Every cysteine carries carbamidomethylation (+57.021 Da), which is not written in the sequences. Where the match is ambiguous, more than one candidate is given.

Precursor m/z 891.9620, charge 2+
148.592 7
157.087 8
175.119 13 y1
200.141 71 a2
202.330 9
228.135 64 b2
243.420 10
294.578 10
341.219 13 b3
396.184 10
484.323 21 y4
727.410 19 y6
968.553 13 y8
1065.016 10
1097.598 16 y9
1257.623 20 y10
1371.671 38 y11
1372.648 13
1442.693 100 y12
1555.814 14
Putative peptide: NIIANCEQINEPLVR (prob. 99%)
Modified residues: only the fixed ones | Precursor error: +0.0 ppm | Explained intensity: 81% | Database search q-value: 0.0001 | Protein's organism: Trichoplusia ni | Order taken from the database: N1-I2, Q8-I9, N10-E11, P12-V14

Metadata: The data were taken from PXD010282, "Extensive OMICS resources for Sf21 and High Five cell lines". The study's record names Spodoptera frugiperda and Trichoplusia ni. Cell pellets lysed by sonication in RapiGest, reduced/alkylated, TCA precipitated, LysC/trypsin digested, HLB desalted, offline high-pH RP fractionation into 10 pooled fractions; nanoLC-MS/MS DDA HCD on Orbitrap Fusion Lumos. Recorded for this sample: strain: High Five; material: cells; extract: tryptic peptides, high pH reversed-phase prefractionated; method: MaxQuant Andromeda peak list, HCD FTMS. Enzyme used for proteolysis: trypsin. Peaks come from MaxQuant's processed lists, in which most multiply charged fragments are given as 1+.